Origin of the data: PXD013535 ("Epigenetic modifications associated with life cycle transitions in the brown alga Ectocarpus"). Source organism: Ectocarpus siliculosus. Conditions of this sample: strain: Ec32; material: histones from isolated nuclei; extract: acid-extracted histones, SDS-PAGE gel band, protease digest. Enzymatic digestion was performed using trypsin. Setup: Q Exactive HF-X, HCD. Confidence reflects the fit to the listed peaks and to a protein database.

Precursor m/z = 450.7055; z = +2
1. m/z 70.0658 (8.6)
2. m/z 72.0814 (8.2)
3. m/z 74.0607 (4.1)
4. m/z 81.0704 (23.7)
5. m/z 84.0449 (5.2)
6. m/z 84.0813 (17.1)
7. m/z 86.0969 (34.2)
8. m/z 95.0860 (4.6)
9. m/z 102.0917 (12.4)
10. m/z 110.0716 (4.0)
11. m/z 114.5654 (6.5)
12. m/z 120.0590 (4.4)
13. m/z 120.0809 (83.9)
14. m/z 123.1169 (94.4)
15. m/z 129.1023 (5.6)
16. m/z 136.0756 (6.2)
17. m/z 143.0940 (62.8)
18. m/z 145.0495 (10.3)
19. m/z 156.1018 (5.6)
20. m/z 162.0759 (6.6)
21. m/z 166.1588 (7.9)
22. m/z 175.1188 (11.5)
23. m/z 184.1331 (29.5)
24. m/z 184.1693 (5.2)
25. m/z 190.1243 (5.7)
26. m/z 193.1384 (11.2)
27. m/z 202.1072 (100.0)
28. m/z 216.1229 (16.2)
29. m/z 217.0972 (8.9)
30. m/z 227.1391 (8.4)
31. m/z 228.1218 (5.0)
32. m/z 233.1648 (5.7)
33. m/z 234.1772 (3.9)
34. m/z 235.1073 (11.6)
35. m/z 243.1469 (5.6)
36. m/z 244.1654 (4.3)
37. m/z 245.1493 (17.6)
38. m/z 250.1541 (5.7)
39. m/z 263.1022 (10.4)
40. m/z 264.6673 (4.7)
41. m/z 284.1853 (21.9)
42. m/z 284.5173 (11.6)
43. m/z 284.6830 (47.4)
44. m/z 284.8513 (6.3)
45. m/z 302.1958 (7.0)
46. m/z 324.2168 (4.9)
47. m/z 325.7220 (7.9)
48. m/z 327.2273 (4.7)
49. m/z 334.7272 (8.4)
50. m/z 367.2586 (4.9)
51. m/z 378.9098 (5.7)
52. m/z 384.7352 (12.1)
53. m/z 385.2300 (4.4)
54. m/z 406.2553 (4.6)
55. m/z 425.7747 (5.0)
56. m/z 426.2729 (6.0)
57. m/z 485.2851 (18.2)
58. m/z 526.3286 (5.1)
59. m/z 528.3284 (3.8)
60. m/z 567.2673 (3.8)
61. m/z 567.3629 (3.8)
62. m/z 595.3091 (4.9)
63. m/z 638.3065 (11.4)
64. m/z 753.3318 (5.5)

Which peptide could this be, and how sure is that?
1. FDANFMR [95%]

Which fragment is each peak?
immonium F = 120.0809; a2 = 235.1073; y1 = 175.1188; y5 = 638.3065; b2 = 263.1022; y6 = 753.3318; y4 = 567.2673

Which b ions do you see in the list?
b2.

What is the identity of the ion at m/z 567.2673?
At m/z 567.2673: y4, corresponding to the last 4 residues (NFMR), charge 1+.

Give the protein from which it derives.
Inositol 2-dehydrogenase (Esi_0022_0162, D8LIK6), residues 128 to 134.

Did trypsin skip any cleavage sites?
None were missed.